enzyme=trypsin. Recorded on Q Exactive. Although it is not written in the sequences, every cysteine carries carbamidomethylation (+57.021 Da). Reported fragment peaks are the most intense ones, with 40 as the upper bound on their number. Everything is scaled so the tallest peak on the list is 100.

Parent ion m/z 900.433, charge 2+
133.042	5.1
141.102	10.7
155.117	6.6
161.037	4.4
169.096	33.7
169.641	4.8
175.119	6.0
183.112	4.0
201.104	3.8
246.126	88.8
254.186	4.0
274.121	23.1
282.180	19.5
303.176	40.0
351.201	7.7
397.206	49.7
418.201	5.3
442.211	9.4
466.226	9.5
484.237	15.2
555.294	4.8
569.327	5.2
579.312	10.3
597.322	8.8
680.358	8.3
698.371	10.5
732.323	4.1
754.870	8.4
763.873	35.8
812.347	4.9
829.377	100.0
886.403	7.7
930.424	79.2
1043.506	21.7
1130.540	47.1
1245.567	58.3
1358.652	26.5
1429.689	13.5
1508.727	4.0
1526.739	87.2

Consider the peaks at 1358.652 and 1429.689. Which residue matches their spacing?
Peak-to-peak difference 71.037; matches alanine (A), residue mass 71.037.

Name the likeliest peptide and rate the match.
CIPALDSITPANEDQR
Est. probability: 99%
Also possible: -

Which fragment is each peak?
175.12 → y1
303.18 → y2
418.20 → y3
732.32 → y6
829.38 → y7
930.42 → y8
1043.51 → y9
1130.54 → y10
1245.57 → y11
1358.65 → y12
1429.69 → y13
1526.74 → y14
763.87 → y14 2+
274.12 → b2
442.21 → b4
555.29 → b5
812.35 → y7-NH3
1508.73 → y14-H2O
754.87 → y14-H2O 2+
133.04 → a1
246.13 → a2
141.10 → int(PA-CO)
169.10 → int(PA)
282.18 → int(IPA)
397.21 → int(PALD)
484.24 → int(PALDS)
597.32 → int(PALDSI)

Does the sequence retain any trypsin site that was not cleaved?
No site was missed.